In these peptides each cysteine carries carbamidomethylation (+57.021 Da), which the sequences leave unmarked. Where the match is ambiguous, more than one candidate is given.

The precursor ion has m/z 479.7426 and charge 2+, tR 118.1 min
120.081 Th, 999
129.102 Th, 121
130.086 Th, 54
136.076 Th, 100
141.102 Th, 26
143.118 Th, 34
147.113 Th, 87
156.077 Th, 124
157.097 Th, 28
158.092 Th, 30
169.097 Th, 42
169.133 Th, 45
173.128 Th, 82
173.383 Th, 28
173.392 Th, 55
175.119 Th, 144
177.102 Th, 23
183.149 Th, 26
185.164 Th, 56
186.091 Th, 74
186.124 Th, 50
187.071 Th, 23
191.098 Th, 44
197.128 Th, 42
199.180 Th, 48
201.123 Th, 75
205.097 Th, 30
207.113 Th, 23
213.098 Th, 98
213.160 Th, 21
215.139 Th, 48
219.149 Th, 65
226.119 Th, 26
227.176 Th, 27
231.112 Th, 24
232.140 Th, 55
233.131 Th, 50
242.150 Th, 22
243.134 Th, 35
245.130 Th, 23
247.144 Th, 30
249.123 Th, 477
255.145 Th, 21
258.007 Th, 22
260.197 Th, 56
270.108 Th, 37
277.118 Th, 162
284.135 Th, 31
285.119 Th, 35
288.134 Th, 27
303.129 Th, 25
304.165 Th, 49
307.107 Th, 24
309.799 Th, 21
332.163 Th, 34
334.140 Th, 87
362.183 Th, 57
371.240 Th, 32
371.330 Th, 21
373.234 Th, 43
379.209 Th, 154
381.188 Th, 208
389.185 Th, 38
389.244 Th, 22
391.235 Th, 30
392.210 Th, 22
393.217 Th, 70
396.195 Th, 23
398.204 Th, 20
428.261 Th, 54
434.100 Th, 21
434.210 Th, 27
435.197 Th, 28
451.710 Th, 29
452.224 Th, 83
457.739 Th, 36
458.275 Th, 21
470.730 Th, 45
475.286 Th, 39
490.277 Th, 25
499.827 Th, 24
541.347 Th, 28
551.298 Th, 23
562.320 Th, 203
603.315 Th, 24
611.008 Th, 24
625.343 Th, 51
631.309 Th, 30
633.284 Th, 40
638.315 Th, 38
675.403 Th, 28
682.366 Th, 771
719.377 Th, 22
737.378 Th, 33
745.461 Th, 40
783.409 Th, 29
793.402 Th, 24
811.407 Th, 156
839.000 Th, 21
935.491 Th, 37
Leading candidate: FEGFVFGR
ID confidence: good, 95%
PTMs: none | Calculated mass: 957.4709 Da | Error: -0.2 ppm | Bond coverage: 6 of 7 | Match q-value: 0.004 | Measured neutral mass: 957.471 Da
Peaks accounted for: Imm-F (120.081); y1-NH3 (158.092); y1 (175.119); internal GF-CO (177.102); internal EG (187.071); internal GF (205.097); internal FV-CO (219.149); y2 (232.140); internal FV (247.144); a2 (249.123); b2 (277.118); internal GFV (304.165); b3 (334.140); y3-NH3 (362.183); y3 (379.209); y5 (625.343); y6 (682.366); y7-H2O (793.402); y7 (811.407)

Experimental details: Conditions of this sample: organism: human gut microbiota; material: fecal microbes (stool). Proteins were digested with trypsin. Setup: Orbitrap Fusion, HCD.